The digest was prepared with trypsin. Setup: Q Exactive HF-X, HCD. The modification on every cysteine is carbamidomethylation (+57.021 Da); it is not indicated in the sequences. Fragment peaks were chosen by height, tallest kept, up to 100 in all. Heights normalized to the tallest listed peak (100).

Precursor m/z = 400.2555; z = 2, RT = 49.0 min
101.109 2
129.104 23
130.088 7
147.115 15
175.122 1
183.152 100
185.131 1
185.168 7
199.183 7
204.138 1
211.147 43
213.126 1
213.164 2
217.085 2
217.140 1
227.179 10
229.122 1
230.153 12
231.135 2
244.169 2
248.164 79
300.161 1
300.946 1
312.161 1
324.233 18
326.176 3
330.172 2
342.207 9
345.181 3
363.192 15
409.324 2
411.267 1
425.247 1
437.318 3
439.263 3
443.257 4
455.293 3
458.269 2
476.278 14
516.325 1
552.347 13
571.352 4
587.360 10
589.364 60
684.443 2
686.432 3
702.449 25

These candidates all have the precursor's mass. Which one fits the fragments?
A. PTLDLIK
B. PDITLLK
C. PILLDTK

C: PILLDTK. Compare the matched b and y ions: 2 for A, 3 for B and 10 for C.

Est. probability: 99%
Peak identities: imm(K) = 101.109, y1-18 = 129.104, y1-17 = 130.088, y1 = 147.115, a2 = 183.152, internal-IL-28 = 199.183, b2 = 211.147, internal-DT = 217.085, internal-IL = 227.179, internal-LD = 229.122, y2-18 = 230.153, y2-17 = 231.135, y2 = 248.164, internal-LDT-18 = 312.161, b3 = 324.233, internal-LDT = 330.172, internal-LLD = 342.207, y3-18 = 345.181, y3 = 363.192, a4 = 409.324, b4 = 437.318, internal-LLDT = 443.257, internal-ILLD = 455.293, y4-18 = 458.269, y4 = 476.278, b5 = 552.347, y5-18 = 571.352, y5 = 589.364, y6-18 = 684.443, y6 = 702.449